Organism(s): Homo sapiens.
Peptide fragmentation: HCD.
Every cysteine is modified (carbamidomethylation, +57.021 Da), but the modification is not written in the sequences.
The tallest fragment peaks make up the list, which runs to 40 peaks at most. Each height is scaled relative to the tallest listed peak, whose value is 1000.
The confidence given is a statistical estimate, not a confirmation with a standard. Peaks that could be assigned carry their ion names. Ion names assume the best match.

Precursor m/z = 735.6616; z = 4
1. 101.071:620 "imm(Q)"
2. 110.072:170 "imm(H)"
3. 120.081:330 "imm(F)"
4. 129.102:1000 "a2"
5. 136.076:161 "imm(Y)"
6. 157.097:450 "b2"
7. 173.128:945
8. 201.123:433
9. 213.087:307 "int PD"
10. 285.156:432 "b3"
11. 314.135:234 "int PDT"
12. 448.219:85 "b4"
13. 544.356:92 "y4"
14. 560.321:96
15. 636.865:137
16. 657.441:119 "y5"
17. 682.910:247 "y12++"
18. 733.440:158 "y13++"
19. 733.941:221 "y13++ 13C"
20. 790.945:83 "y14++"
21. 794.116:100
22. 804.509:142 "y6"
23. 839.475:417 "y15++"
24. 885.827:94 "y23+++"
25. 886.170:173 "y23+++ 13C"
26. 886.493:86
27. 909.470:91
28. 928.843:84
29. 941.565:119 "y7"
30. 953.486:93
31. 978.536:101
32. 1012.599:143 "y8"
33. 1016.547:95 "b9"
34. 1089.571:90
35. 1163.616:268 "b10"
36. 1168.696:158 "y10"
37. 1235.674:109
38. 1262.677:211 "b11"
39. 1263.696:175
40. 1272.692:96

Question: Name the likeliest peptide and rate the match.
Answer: GVQYLIERGFVPDTPVGVAHFLLQRK - 0.99